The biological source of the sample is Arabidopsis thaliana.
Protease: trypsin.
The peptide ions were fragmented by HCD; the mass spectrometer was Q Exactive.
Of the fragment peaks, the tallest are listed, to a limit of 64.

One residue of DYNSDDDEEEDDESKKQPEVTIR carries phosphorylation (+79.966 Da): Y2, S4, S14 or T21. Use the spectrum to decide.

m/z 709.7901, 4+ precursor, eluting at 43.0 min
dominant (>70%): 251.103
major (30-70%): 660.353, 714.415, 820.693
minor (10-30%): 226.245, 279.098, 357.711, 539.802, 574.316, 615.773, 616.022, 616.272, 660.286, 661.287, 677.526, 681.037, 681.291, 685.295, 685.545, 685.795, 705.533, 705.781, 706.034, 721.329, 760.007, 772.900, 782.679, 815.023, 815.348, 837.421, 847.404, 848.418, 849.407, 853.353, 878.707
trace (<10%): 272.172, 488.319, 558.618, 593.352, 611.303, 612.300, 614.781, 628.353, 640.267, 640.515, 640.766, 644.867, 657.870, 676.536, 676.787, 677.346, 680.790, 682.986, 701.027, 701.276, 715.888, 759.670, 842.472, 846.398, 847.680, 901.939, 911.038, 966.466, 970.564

b2+ at 279.098 and y21+++ at 853.353 will fit S4 but will not fit Y2. y18+++ at 721.329, y13++ at 772.900 and y14++ at 837.421 can be explained by S4 but not by S14. Evidence: y6+ at 714.415, y13++ at 772.900 and y14++ at 837.421. Fits S4. Does not fit T21. The site turns out to be S4: DYNS(ph)DDDEEEDDESKKQPEVTIR.

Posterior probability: 0.90
Next best: DY(ph)NSDDDEEEDDESKKQPEVTIR [0.10]
Explained peaks under the best match: a2+ (251.103), y6+ (714.415), precursor-H3PO4++++ M+1 (685.545), precursor-H3PO4++++ M+2 (685.795), precursor-H3PO4++++ (685.295), b2+ (279.098), y21+++ (853.353), y13++ (772.900), y14++ (837.421), precursor-NH3++++ M+2 (706.034), precursor-NH3++++ (705.533), precursor-NH3++++ M+1 (705.781), y18+++ (721.329), y6++ (357.711), y19+++ M+1 (760.007), y15++ (901.939), y21++++ M+1 (640.515), y21++++ M+2 (640.766), y7+ (842.472), y4+ (488.319), y17+++ (682.986), y16++ (966.466), y21++++ (640.267), y10++ (593.352), y11++ (657.870), y19+++ (759.670), y14+++ (558.618), y8+ (970.564)